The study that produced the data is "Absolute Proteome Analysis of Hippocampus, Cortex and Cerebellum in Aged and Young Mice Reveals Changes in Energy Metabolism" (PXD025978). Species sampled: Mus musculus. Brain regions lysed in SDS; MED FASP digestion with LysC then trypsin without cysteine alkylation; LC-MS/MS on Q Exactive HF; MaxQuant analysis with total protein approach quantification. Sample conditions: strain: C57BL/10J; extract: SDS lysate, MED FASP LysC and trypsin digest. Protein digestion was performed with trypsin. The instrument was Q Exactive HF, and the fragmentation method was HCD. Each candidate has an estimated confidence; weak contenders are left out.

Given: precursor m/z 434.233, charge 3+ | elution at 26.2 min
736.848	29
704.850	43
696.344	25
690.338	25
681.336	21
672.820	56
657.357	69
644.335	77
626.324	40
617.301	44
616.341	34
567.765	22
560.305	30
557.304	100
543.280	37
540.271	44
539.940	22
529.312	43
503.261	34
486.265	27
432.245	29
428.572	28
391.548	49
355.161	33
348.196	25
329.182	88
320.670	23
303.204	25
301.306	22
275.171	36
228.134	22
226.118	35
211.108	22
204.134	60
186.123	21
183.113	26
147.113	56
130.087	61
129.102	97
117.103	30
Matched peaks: 147.113 y1+ +K, 204.134 y2+ +G, 303.204 y3+ +V, 432.245 y4+ +E, 560.305 y5+ +Q, 657.357 y6+ +P, 329.182 y6++, 486.265 b4+, 557.304 b5+ +A, 644.335 b6+ +S, 129.102 y1-H2O+, 130.087 y1-NH3+, 186.123 y2-H2O+, 543.280 y5-NH3+, 320.670 y6-NH3++, 626.324 b6-H2O+, 529.312 a5+, 616.341 a6+, 226.118 int(PQ), 355.161 int(PQE)
Top candidate: ERLSASPQEVGK
Confidence: high
Mods: none
Formula: C54H93N17O20
Protein: Reticulon-4 (Rtn4, Q99P72)
Location: 763-774
Precursor neutral mass: 1299.677 Da